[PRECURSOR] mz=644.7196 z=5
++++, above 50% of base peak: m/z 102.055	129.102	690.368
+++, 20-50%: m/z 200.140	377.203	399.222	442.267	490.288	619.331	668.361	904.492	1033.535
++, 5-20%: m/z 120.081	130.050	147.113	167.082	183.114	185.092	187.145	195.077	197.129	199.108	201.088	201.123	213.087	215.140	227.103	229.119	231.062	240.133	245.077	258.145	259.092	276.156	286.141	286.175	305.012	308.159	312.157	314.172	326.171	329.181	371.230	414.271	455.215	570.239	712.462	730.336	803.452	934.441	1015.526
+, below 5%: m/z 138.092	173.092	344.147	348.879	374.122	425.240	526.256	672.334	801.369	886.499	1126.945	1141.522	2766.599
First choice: AKELPELDDEFAKDIDEEVETLAELTEK
Match confidence: 90%
Modified residues: none; Monoisotopic mass: 3218.5606 Da; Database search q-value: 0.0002; From protein: Trigger factor (tig, P80698); Precursor neutral mass: 3218.562 Da; Order not shown by the fragments: A1-K2, P5-E6, L7-V19
Labelled peaks:
y6 690.368
immonium E 102.055
y1-H2O 129.102
b4 442.267
y5 619.331
y8 904.492
y3 377.203
b6 668.361
y4 490.288
y9 1033.535
b2 200.140
int. LD 229.119
immonium F 120.081
int. TL-CO 187.145
int. PE 227.103
y1 147.113
int. DE 245.077
int. PELD 455.215
y7 803.452
b3 329.181
int. TL 215.140
b3-NH3 312.157
y2-H2O 258.145
int. TL-H2O 197.129
int. LD-CO 201.123
int. DD 231.062
b2-NH3 183.114
int. PE-CO 199.108
int. AE 201.088
y9-H2O 1015.526
y2 276.156
int. EE 259.092
b6-NH3++ 326.171
int. TLA 286.175
int. LAE 314.172
int. KEL 371.230
int. PELDD 570.239
a4 414.271
int. DEE 374.122
int. LDD 344.147
int. AE-CO 173.092
b4-NH3 425.240

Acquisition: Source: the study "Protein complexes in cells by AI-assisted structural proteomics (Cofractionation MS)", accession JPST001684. The sample analysed here came from Bacillus subtilis subsp. subtilis str. 168. Sample details: strain: 168. Protease used: trypsin. Spectrometer: Q Exactive.